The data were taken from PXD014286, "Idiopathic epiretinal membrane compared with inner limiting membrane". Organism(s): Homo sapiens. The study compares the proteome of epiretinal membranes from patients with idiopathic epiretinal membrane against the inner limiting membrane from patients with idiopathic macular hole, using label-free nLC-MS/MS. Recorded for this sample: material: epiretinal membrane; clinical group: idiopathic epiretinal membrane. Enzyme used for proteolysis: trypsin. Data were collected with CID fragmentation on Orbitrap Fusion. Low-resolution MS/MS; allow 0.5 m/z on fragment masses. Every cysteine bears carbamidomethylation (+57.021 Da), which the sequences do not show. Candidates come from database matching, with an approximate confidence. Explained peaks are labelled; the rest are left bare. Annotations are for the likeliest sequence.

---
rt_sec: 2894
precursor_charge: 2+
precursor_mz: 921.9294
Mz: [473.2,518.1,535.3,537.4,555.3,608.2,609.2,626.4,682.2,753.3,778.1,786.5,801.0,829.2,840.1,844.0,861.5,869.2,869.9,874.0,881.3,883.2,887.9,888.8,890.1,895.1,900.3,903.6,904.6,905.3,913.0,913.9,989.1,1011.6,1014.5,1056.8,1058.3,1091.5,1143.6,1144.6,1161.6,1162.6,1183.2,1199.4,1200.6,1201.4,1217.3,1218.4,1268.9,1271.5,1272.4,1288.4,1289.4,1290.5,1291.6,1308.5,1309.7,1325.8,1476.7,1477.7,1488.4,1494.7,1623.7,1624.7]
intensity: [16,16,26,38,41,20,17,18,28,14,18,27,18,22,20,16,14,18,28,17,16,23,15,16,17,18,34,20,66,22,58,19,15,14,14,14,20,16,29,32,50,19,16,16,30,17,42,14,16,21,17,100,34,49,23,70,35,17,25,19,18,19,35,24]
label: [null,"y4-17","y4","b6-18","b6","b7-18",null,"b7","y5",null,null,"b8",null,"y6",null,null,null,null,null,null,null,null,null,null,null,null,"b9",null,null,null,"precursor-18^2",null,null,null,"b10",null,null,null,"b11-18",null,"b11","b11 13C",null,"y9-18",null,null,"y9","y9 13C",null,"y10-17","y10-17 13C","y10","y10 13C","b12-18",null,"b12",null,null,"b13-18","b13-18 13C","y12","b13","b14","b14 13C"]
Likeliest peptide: VAALTVACNNFFWENS
Estimated confidence: 0.99
Modifications: only the fixed ones; Theoretical neutral mass: 1841.8407 Da; Share of listed intensity explained: 58%; Backbone bonds with an ion: 10 of 15; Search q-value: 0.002; From protein: Protein S100-A1 (S100A1, P23297); Position in protein: 79-94; Protein's organism: Homo sapiens; Observed mass: 1841.844 Da; Termini: one end was not made by the enzyme